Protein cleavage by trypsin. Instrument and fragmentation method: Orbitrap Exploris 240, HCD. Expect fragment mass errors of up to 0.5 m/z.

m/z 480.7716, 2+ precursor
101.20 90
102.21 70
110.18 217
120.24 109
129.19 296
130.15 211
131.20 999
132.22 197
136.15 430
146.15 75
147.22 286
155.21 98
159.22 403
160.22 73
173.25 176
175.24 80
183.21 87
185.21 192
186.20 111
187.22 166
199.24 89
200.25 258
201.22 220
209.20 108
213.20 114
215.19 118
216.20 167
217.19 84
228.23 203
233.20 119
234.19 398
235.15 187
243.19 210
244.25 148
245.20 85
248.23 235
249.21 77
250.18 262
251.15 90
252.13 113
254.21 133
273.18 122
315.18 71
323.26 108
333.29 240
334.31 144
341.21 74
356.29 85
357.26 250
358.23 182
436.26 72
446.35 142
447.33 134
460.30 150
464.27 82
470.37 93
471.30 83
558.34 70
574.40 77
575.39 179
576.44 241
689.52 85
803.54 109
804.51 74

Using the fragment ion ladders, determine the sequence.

The precursor sits at m/z 480.7716 with charge 2+, so the neutral mass is 959.529 Da.

Reading from the C-terminal end, the y series starts at water plus a proton (19.018):
y1 147.22: +128.20 = K/Q
y2 234.19: +86.97 = S
y3 333.29: +99.10 = V
y4 446.35: +113.06 = L/I
y5 575.39: +129.04 = E
Mass difference, last y ion to MH+: 385.15 = residues not identified by this step

b series from the N-terminal end, starting value H+ (1.007):
b2 159.22: +158.21 = tentatively A + S, or G + T, order unknown
b3 273.18: +113.96 = N

b 273.18 plus y 575.39 differs from the neutral mass plus two protons by 112.97 = L/I

Reading, N- to C-terminus: [gap 158.21]NLELVS(K/Q) (unresolved stretches are given as masses). Read L as L or I.

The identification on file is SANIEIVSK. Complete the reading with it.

The gap of 158.21 is SA, calculated 158.069.
Total: 959.529 Da calculated, 959.529 Da from the precursor.

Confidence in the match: high
What each peak is:
a2+	131.20
b2+	159.22
y2+	234.19
y1-H2O+	129.19
y1+	147.22
y3+	333.29
y5+	575.39
y2-H2O+	216.20
y4+	446.35
b3+	273.18
y3-H2O+	315.18
y5-NH3+	558.34